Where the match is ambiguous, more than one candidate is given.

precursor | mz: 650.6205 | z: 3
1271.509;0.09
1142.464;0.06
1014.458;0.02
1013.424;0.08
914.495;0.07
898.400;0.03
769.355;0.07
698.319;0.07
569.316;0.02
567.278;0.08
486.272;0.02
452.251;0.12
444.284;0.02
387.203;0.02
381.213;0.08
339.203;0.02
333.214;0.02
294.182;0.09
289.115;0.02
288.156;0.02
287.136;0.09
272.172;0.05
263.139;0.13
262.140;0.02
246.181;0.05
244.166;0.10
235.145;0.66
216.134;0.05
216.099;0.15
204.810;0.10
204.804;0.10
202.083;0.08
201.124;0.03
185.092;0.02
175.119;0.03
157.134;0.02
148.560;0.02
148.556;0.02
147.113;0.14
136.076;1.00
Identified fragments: 136.076: Imm-Y, 147.113: y1, 202.083: internal SN, 216.134: internal SK, 235.145: a2, 263.139: b2, 289.115: internal SNS, 294.182: y2, 381.213: y3, 452.251: y4, 567.278: y5, 698.319: y6, 769.355: y7, 898.400: y8, 1013.424: y9, 1142.464: y10, 1271.509: y11
Peptide call: YVSNSKEEN(+0.98)EAMDASFK - confident, 99%
Precursor mass error: +1.9 ppm
Explained intensity: 73%
Bonds covered: 12 of 16
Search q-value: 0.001
Observed mass: 1948.840 Da
Order not shown by the fragments: Y1-V2, S3-K6

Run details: The protein sample was treated with trypsin for digestion. Instrument used: Q Exactive.